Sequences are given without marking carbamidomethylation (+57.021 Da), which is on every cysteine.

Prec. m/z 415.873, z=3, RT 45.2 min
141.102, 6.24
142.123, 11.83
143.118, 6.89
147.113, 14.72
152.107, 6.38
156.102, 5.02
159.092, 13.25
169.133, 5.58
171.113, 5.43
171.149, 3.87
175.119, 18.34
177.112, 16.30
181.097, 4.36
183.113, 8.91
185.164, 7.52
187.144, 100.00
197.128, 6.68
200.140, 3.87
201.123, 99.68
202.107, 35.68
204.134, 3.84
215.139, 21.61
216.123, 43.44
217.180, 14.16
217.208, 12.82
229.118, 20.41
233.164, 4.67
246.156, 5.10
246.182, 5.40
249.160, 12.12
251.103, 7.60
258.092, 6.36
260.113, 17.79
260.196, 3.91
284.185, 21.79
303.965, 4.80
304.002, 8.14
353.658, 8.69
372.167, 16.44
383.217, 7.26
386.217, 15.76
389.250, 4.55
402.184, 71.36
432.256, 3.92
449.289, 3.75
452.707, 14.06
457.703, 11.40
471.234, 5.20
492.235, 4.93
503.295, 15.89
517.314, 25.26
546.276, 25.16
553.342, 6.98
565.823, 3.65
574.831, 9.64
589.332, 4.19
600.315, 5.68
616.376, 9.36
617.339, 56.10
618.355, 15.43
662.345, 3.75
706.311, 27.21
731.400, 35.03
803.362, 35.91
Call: DLLTPCYHAR
Est. probability: 0.99
Modifications: only the fixed ones
Theoretical neutral mass: 1244.5972 Da
Share of listed intensity explained: 34%
Cleavages seen: 8 of 9
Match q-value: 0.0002
Measured neutral mass: 1244.597 Da
Order not shown by the fragments: D1-L2
Matched peaks: 175.119 y1+; 201.123 a2+; 229.118 b2+; 246.156 y2+; 353.658 y5++; 372.167 internal-YHA; 383.217 y3+; 402.184 y6++; 452.707 y7++; 546.276 y4+; 706.311 y5+; 803.362 y6+

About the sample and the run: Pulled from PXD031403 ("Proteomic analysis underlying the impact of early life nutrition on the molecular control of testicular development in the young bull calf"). Sample organism: Bos taurus. The sample: material: testes parenchyma. Proteolysis was carried out with trypsin. Spectra from Q Exactive, fragmentation method HCD.